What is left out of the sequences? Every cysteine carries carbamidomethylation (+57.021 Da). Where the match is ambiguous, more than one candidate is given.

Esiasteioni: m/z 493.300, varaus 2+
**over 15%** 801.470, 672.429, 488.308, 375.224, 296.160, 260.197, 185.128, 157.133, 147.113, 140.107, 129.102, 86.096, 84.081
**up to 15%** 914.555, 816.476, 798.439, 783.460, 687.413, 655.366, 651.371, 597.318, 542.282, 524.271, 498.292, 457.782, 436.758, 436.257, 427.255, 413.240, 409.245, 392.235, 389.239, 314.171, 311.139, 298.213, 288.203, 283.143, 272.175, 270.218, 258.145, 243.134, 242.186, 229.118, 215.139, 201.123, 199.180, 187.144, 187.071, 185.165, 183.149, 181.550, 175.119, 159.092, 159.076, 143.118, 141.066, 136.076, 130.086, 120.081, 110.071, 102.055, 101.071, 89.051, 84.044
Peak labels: a2 = 157.133 | y6 = 801.470 | imm L/I = 86.096 | y2 = 260.197 | b2 = 185.128 | y5 = 672.429 | b3-H2O = 296.160 | y4 = 488.308 | y1 = 147.113 | y1-H2O = 129.102 | y3 = 375.224 | imm K-NH3 = 84.081 | b3 = 314.171 | y6-H2O = 783.460 | internal K(prop)ID = 413.240 | y1-NH3 = 130.086 | internal EK(prop)ID = 542.282 | y7++ = 457.782 | internal LE-CO = 215.139 | internal LEK(prop)-H2O = 409.245 | internal LEK(prop) = 427.255 | imm E = 102.055 | internal LE = 243.134 | internal K(prop)I-CO = 270.218 | b4 = 498.292 | y7 = 914.555 | y2-H2O = 242.186 | imm E-H2O = 84.044 | internal K(prop)I = 298.213 | y6-H2O++ = 392.235 | internal ID-CO = 201.123 | internal ID = 229.118
Sequence: ALEK(prop)IDLK (good)
PTMs: propionylation on K4
Elemental formula: C45H80N10O14
Calculated monoisotopic mass: 984.5855 Da
Explained intensity: 81%
Backbone bonds with an ion: 7 of 7
Protein's organism: Homo sapiens
Observed mass: 984.585 Da

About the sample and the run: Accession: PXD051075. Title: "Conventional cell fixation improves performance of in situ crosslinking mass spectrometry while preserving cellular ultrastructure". The study's record names Escherichia coli and Homo sapiens. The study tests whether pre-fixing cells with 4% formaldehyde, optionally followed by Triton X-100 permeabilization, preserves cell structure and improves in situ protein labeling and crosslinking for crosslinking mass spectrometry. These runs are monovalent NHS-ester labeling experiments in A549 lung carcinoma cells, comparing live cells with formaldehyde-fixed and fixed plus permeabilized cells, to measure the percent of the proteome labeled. Recorded for this sample: strain: A549; material: cells; treatment: 4% formaldehyde fixation; dose: 1 mM labeling reagent; time: 30 min labeling; medium: Ham's F-12K with 10% FBS. The enzyme used for digestion was trypsin. Instrument = Orbitrap Eclipse; fragmentation = HCD.